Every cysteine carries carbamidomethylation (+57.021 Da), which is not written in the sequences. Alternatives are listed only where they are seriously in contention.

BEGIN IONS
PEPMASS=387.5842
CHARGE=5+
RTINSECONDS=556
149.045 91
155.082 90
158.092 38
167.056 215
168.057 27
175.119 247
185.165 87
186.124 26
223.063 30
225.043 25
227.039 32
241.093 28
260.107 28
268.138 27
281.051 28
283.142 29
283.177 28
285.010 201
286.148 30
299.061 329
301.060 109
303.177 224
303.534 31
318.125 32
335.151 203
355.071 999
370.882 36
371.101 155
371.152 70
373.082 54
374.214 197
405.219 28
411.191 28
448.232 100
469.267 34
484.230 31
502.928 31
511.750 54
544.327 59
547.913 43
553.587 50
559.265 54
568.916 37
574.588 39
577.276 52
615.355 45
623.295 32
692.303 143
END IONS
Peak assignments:
y1	175.12
y2	335.15
y3	448.23
y4	577.28
y5	692.30
y13³⁺	574.59
b8²⁺	484.23
y1-NH3	158.09
y2-NH3	318.13
y4-H2O	559.27
a2	185.17
Best candidate: LVCKEHEAM(ox)KDELCR
How sure: 0.99
Mods: oxidation on M9 | Elemental formula: C78H132N24O27S3 | Bonds covered: 7 of 14 | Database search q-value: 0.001 | Source protein: Microfibrillar-associated protein 5 (MFAP5, Q13361) | Residues: 127-141 | Organism: Homo sapiens | Observed mass: 1932.885 Da

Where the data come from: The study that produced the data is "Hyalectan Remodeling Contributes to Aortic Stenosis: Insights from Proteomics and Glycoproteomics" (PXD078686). The sample under study is from Homo sapiens. Conditions of this sample: material: aortic valve leaflet; extract: 4 M guanidine hydrochloride extract (core matrisome), deglycosylated. The peptides result from digestion with trypsin. Fragmentation was carried out by HCD, with Q Exactive HF as the instrument.